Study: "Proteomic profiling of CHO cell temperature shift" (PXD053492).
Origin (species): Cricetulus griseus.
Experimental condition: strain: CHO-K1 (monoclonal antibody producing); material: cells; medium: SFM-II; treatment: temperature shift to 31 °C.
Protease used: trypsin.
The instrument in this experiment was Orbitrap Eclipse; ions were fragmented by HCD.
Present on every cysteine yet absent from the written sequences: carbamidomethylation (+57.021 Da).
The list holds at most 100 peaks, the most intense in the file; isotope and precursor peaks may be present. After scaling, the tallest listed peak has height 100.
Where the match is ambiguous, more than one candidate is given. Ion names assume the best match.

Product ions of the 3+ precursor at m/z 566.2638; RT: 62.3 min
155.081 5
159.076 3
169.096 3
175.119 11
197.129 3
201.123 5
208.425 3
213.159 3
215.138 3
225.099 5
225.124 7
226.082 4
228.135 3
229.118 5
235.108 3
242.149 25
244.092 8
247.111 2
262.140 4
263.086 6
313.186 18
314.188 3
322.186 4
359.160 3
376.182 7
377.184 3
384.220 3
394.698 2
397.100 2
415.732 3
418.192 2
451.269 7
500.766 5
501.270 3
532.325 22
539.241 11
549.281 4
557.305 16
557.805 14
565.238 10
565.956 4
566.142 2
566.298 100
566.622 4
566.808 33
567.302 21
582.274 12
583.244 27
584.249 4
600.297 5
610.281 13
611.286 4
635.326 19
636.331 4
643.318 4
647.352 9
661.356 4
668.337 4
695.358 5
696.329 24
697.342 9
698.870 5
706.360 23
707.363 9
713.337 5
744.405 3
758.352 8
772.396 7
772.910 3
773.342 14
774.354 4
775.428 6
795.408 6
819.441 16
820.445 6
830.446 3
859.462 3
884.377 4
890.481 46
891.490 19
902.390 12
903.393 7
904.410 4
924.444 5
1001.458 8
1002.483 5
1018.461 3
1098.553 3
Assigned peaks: y2 +DK = 262.140, y3 +N = 376.182, y4 +Y = 539.241, y5 +A = 610.281, y6 +Y = 773.342, y7 +E = 902.390, y8 +V = 1001.458, b2 +HS = 225.099, b6 = 583.244, b7 +I = 696.329, b8 +V = 795.408, b9 +E = 924.444, y3-NH3 = 359.160, y7-H2O = 884.377, a7 = 668.337, y3 iso1 = 377.184, b6 iso1 = 584.249, y5 iso1 = 611.286, y7 iso1 = 903.393
Match: HSEASAIVEYAYNDK
Confidence in the match: 99%
Not ruled out: none
Elemental formula: C74H109N19O27; Theoretical neutral mass: 1695.7740 Da; Backbone bonds with an ion: 9 of 14; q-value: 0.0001